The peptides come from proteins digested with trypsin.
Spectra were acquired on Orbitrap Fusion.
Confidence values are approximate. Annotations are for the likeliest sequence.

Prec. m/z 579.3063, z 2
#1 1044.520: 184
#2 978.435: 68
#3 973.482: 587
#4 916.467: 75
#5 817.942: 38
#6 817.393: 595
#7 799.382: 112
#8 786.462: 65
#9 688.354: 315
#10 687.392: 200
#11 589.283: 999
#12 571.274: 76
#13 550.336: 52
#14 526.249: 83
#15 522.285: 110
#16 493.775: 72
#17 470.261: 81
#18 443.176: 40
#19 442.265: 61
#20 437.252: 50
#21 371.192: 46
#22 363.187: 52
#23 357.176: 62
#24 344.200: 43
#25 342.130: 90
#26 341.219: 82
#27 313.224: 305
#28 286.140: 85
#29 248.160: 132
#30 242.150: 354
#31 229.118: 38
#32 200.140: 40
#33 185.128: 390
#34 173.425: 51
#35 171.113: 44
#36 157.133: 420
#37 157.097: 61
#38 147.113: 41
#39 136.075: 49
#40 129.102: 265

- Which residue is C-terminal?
  Lysine, written K.

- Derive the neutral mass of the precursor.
  1156.598 Da. Working: subtract the proton mass 1.00728 from the m/z, then multiply by 2.

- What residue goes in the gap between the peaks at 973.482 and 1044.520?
  The two peaks differ by 71.038; this matches alanine (A), residue mass 71.037.

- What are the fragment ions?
  147.113: y1 +K, 248.160: y2 +T, 363.187: y3 +D, 589.283: y5 +PE, 688.354: y6 +V, 817.393: y7 +E, 916.467: y8 +V, 973.482: y9 +G, 1044.520: y10 +A, 185.128: b2 +LA, 242.150: b3 +G, 341.219: b4 +V, 470.261: b5 +E, 129.102: y1-18, 571.274: y5-18, 286.140: y5-18^2, 799.382: y7-18, 157.133: a2, 313.224: a4, 442.265: a5, 157.097: int(GV), 229.118: int(VE), 342.130: int(PED), 357.176: int(AGVE), 443.176: int(PEDT)

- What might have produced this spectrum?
  LAGVEVPEDTK
Match confidence: firm
Looks chimeric with: LGAEVHIVYR, charge 2, m/z 578.83; its peaks: 171.113: b2, 371.192: b4, 437.252: y3, 550.336: y4, 687.392: y5, 786.462: y6